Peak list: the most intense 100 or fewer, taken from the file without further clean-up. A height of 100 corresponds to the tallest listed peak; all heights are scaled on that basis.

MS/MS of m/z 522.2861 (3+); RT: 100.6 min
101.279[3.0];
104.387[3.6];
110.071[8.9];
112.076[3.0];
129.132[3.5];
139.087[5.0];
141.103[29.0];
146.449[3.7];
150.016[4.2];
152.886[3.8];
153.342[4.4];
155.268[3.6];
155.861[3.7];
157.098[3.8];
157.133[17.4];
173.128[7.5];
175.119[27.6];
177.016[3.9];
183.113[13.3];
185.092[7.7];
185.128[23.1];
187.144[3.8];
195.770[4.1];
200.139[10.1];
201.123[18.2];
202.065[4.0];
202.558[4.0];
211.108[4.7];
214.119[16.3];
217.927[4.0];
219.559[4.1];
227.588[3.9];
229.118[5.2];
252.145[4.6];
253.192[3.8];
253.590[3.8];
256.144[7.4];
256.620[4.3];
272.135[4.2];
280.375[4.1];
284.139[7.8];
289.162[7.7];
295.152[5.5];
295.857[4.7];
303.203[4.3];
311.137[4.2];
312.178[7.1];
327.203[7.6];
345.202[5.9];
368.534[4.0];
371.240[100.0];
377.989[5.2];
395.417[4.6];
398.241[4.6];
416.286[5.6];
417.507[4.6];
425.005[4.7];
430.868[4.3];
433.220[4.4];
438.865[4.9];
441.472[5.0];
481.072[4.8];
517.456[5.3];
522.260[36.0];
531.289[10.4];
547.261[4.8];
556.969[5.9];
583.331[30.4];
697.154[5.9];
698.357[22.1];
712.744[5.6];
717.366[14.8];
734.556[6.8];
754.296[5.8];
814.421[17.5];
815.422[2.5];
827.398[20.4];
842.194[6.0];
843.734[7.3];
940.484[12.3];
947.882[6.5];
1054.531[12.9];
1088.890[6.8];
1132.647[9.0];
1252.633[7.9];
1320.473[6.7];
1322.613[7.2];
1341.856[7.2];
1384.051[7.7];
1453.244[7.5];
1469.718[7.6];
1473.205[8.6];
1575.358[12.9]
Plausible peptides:
1) (cam)-GVIALNLEDGTIHR - medium
Measured neutral mass: 1563.836 Da
Assignments:
583.331	y5
175.119	y1
698.357	y6
827.398	y7
214.119	b2
1054.531	y9
940.484	y8
110.071	H immonium
327.203	b3
312.178	y2
295.152	y2-NH3
398.241	b4

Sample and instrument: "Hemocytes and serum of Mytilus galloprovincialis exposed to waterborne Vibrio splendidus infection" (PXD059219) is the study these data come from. Species of origin: Mytilus galloprovincialis. Digestion enzyme: trypsin. Mass spectrometer used: LTQ Orbitrap Elite.